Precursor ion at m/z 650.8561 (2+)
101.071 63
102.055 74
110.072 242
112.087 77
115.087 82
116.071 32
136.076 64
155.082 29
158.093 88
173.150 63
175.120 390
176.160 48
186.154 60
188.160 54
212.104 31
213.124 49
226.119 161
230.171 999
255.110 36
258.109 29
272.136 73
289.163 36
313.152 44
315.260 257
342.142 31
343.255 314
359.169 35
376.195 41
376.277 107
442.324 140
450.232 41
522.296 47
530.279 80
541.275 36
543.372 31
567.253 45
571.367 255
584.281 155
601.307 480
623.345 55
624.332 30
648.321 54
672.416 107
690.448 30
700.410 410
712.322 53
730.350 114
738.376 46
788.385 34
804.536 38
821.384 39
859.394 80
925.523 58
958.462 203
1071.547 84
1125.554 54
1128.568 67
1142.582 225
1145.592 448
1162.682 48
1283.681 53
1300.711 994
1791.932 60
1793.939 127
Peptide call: [+229.1629]-IVEEPQSNR, probability 0.99
Modified residues: a TMT 6/10/11-plex tag on the N-terminus
Monoisotopic mass: 1299.6986 Da
Mass error: -0.7 ppm
Explained intensity: 65%
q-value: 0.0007
Protein: Serine/threonine-protein kinase OSR1 (OXSR1, O95747)
Observed mass: 1299.698 Da
Order not fixed by the main ion series: P5-Q6
Peak identities:
ion	m/z
y1	175.120
y2	289.163
y3	376.195
y5	601.307
y6	730.350
y7	859.394
y8	958.462
b1	343.255
b2	442.324
b3	571.367
b4	700.410
b6	925.523
y1-NH3	158.093
y2-NH3	272.136
y3-NH3	359.169
y5-NH3	584.281
a1	315.260
a3	543.372
a4	672.416
parent	1300.711
PQS internal	313.152
imm(Q)	101.071
imm(E)	102.055
imm(R-NH3)	112.087
intact tag	230.171

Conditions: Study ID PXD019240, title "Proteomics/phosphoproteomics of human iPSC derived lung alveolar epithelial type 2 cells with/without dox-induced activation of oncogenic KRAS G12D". Material from Homo sapiens was analysed. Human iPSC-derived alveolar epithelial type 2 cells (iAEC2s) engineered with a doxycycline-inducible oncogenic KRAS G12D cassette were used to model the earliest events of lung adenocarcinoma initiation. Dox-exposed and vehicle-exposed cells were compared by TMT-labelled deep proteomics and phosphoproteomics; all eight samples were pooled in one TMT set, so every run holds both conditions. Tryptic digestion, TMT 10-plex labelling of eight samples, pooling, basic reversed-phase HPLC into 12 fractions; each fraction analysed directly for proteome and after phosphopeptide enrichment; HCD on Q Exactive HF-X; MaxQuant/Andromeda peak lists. The sample: strain: iPSC line with NKX2-1 GFP and SFTPC tdTomato reporters; material: iPSC-derived alveolar epithelial type 2 cells; genotype: doxycycline-inducible KRAS G12D in AAVS1; extract: whole proteome; tmt mix: doxycycline vs vehicle. Proteins were subjected to digestion with trypsin. The mass spectrometer used for acquisition was Q Exactive HF-X. Peaks come from MaxQuant's processed lists, in which most multiply charged fragments are given as 1+.